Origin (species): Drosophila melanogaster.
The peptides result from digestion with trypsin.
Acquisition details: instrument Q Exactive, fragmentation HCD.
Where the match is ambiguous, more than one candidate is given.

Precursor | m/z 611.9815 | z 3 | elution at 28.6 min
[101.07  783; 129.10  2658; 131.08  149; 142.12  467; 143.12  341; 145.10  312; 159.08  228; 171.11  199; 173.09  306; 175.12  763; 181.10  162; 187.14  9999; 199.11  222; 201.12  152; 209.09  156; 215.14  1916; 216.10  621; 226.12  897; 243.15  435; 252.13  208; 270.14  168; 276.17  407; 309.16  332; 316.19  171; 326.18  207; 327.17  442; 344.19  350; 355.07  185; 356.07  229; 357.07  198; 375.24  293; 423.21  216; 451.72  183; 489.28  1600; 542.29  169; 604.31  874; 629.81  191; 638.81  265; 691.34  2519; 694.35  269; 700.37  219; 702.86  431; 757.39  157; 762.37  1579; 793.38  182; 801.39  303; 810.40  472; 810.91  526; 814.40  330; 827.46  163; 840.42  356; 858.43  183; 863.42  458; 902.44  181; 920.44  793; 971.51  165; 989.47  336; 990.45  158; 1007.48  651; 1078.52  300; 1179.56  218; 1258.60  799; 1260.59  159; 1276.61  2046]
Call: TITNKPTASGTASDNVTR, probability 99%
Formula: C74H128N24O30 | Matched intensity: 79% | Bonds covered: 16 of 17 | Species: Drosophila melanogaster | Residues the ladder does not order: T1-I2
Marked peaks:
int AS-CO	131.08
int TA-CO	145.10
int AS	159.08
int PT-CO	171.11
int TA	173.09
y1	175.12
int PT-H2O	181.10
a2	187.14
int PT	199.11
int VT	201.12
b2	215.14
int TN	216.10
int NK	243.15
int PTA-H2O	252.13
int PTA	270.14
y2	276.17
b3	316.19
int TNK-H2O	326.18
int TNK	344.19
y3	375.24
y8-H2O++	423.21
y9-H2O++	451.72
y4	489.28
y5	604.31
y13-H2O++	629.81
y13++	638.81
y6	691.34
y14++	702.86
y7	762.37
y16-H2O++	801.39
y16++	810.40
y16++ isotope	810.91
b8	827.46
y17-NH3++	858.43
y8	863.42
y9-H2O	902.44
y9	920.44
y10-H2O	989.47
y10-NH3	990.45
y10	1007.48
y11	1078.52
y12	1179.56
y13-H2O	1258.60
y13	1276.61